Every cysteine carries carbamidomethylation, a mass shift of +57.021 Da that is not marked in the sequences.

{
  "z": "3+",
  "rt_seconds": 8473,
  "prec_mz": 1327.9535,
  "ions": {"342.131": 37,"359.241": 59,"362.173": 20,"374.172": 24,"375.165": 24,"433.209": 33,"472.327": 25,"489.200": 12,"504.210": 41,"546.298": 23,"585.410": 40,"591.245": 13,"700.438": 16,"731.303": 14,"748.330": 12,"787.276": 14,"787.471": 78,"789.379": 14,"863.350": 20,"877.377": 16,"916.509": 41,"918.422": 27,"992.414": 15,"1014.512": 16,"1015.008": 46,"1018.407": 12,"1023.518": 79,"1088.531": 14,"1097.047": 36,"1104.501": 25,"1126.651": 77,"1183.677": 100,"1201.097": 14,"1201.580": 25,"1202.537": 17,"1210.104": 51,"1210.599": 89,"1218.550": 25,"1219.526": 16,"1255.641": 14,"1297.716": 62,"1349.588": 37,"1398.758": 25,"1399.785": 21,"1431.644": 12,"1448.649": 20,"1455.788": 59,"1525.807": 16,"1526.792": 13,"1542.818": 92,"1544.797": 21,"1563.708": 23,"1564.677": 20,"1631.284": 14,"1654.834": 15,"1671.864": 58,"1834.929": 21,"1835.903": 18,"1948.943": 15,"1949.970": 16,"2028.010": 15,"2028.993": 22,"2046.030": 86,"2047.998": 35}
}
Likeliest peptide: FVDAIQDEWNMVDPEFPNYESGTNGPLESDLLLAR (prob. 99%)
Modifications: none | Chemical formula: C177H261N43O60S | Theoretical neutral mass: 3980.8415 Da | Explained intensity: 84% | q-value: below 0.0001
Assignments: 342.131: int. DPE; 359.241: y3; 362.173: b3; 374.172: int. PEF; 375.165: int. PNY; 433.209: b4; 472.327: y4; 489.200: int. DPEF; 504.210: int. PNYE; 546.298: b5; 585.410: y5; 591.245: int. PNYES; 700.438: y6; 748.330: int. PEFPNY; 787.471: y7; 789.379: b7; 916.509: y8; 918.422: b8; 1014.512: y19-H2O^2; 1015.008: y19-NH3^2; 1023.518: y19^2; 1088.531: y20-NH3^2; 1097.047: y20^2; 1104.501: b9; 1126.651: y10; 1183.677: y11; 1201.097: y22-H2O^2; 1201.580: y22-NH3^2; 1210.104: y22^2; 1210.599: y22^2 isotope; 1218.550: b10; 1297.716: y12; 1349.588: b11; 1398.758: y13; 1431.644: b12-NH3; 1448.649: b12; 1455.788: y14; 1525.807: y15-NH3; 1542.818: y15; 1654.834: y16-NH3; 1671.864: y16; 1834.929: y17; 1948.943: y18; 2028.010: y19-H2O; 2028.993: y19-NH3; 2046.030: y19

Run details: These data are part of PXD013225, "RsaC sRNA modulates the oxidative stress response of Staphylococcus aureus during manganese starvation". Sampled organism(s): Staphylococcus aureus. Conditions of this sample: material: cytoplasmic proteins; method: label-free nanoLC-MS/MS. Proteins were subjected to digestion with trypsin.